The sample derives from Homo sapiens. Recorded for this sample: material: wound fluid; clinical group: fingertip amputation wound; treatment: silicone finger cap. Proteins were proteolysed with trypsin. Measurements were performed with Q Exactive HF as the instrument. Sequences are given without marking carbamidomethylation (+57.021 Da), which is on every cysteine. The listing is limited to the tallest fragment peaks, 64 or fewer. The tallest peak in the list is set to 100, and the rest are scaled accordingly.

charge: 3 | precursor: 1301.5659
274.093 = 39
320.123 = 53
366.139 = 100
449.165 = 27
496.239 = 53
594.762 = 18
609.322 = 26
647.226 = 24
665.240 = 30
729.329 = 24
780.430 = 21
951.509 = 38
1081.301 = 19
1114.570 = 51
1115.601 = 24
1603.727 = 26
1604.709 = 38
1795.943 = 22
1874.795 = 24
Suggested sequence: [+27.9949]-YQEDTCYGDAGSAFAVHDLEEDTWYATGILSFDK
How sure: tentative
Alternatives: none in contention
Neutral mass: 3901.676 Da
Fragment assignments: y4 = 496.239; b2 = 320.123; y10 = 1114.570; y9 = 951.509; b5 = 665.240; b3 = 449.165; y5 = 609.322; b5-H2O = 647.226